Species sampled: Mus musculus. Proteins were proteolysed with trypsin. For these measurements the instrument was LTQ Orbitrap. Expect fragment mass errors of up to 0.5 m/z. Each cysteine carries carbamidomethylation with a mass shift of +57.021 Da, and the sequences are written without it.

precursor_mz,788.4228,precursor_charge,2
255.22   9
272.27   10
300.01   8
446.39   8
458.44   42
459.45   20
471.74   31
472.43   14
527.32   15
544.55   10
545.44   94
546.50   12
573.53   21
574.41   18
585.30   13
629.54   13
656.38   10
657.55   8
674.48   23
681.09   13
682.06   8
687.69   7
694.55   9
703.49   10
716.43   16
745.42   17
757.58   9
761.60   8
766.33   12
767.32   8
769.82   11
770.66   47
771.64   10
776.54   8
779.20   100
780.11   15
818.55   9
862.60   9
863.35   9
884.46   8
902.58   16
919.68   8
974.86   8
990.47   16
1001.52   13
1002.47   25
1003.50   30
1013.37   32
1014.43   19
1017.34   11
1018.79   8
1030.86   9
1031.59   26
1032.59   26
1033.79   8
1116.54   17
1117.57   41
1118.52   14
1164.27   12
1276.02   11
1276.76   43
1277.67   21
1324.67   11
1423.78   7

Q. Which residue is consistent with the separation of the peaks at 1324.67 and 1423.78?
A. With a residue mass of 99.07, valine (V) matches the gap of 99.11.

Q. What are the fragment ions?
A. y5 (545.44), y8 (902.58), y12 (1276.76), b9 (1031.59), b12 (1324.67), b13 (1423.78), b6-18 (656.38), b8-18 (884.46), a2 (272.27), y6 or b6 (674.48), y9 or a9 (1003.50), precursor-18^2 (779.20), y5 M+1 (546.50), y12 M+1 (1277.67)

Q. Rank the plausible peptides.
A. WIGSETDLEPPVVK[+6.0201]
Confidence in the match: 99%

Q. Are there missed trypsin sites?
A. Missed cleavages: none.

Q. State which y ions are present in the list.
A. y5, y8 and y12.